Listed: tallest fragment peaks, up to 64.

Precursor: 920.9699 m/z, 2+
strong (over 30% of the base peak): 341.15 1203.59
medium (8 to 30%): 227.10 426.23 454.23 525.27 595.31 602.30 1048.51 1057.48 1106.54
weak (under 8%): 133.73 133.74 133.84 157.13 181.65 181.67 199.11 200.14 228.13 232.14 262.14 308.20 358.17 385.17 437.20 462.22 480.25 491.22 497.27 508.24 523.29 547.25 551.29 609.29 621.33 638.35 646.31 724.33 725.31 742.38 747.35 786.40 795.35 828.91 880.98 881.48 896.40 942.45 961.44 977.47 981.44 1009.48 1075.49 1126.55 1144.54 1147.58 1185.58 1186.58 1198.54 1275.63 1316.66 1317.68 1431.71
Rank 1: AIPENLPPLTADFAEDK
ID confidence: 0.99
Lower-ranked matches: none
Modified residues: none
Calculated mass: 1839.9254 Da
Error: -0.1 ppm
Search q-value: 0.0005
From protein: Albumin (ALB, P02769)
Residues: 320-336
Precursor neutral mass: 1839.925 Da
Peak annotations: 157.13 a2, 199.11 internal PE-CO, 200.14 internal NL-CO, 227.10 internal PE, 228.13 internal NL, 262.14 y2, 308.20 internal LPP, 341.15 internal PEN, 454.23 internal IPEN, 462.22 y4, 508.24 b5-NH3, 525.27 b5, 595.31 internal PPLTAD, 602.30 y11(2+), 609.29 y5, 621.33 b6-NH3, 638.35 b6, 724.33 y6, 795.35 y7, 828.91 y15(2+), 896.40 y8, 1009.48 y9, 1106.54 y10, 1185.58 y11-H2O, 1186.58 y11-H2O isotope, 1203.59 y11, 1316.66 y12, 1317.68 y12 isotope

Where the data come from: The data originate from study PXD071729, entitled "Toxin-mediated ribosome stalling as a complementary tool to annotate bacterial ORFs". Source species: Mycobacterium tuberculosis H37Rv. Proteins were digested with trypsin. Spectra were acquired on Orbitrap Eclipse.